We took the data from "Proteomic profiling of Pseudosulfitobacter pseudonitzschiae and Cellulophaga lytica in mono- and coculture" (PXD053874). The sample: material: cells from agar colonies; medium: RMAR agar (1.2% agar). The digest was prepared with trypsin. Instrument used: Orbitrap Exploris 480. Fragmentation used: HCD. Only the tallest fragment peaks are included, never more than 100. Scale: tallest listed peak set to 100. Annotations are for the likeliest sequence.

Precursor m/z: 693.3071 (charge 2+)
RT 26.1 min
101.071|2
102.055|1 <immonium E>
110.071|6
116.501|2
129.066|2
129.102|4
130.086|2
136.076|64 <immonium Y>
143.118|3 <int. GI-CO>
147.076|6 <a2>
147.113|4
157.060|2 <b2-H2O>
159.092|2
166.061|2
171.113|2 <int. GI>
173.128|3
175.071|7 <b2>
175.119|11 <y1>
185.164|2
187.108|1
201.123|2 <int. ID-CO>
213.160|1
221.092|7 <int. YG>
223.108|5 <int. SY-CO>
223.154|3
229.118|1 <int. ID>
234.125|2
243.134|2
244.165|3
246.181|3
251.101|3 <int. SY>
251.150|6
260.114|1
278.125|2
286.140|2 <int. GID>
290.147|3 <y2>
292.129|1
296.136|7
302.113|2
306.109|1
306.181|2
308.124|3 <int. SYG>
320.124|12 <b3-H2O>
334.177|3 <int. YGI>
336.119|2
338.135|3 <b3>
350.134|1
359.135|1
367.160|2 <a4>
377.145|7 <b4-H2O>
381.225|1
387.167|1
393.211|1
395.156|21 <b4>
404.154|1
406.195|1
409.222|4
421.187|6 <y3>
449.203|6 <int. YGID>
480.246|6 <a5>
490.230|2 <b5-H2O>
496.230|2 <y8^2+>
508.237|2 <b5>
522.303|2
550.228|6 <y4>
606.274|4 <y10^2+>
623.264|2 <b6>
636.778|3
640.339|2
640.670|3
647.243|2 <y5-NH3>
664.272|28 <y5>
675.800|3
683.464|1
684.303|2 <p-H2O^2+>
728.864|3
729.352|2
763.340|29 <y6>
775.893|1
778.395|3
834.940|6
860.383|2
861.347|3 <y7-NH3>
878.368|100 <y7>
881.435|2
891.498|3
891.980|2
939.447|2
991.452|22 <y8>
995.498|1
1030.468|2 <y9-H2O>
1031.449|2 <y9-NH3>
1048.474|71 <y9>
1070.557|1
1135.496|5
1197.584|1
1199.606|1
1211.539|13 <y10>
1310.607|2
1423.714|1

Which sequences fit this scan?
SSYGIDVNEMDR
Probability: 99%
Lower-ranked matches: nothing close

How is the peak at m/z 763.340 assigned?
m/z 763.340 is identified as y6, representing the last 6 residues (VNEMDR), charge 1+.

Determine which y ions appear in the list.
y1, y2, y3, y4, y5, y6, y7, y8, y9 and y10.

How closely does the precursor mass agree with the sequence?
m/z calculated: 693.3037. Resulting error: +4.9 ppm.